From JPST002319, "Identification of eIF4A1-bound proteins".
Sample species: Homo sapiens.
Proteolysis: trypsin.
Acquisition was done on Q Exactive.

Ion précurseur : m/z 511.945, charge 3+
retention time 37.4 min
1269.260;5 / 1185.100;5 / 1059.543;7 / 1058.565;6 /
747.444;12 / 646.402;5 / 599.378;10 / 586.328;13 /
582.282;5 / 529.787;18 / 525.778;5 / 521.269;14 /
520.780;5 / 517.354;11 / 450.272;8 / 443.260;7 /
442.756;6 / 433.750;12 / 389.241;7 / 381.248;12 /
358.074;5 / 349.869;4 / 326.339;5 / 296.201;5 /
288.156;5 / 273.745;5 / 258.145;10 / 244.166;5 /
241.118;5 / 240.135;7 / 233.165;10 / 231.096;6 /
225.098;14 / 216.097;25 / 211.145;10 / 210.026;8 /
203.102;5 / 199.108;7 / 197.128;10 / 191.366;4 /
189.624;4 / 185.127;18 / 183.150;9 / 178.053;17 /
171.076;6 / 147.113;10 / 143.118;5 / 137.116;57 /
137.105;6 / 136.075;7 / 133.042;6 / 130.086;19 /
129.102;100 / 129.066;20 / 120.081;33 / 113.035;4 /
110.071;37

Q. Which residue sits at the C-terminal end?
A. Residue: arginine (R).

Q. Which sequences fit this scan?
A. TNFISSHTEK[+8.0142]PVR[+10.0083], 0.99

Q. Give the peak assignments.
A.
| m/z | ion |
|---|---|
| 110.071 | imm H |
| 120.081 | imm F |
| 185.127 | y1 |
| 216.097 | b2 |
| 288.156 | internal-ISS |
| 381.248 | y3 |
| 433.750 | y7-H2O++ |
| 442.756 | y7++ |
| 517.354 | y4 |
| 520.780 | y9-H2O++ |
| 521.269 | y9-NH3++ |
| 529.787 | y9++ |
| 586.328 | y10++ |
| 646.402 | y5 |
| 747.444 | y6 |
| 1058.565 | y9 |

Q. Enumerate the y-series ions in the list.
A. y1, y3, y4, y5, y6, y7, y9 and y10.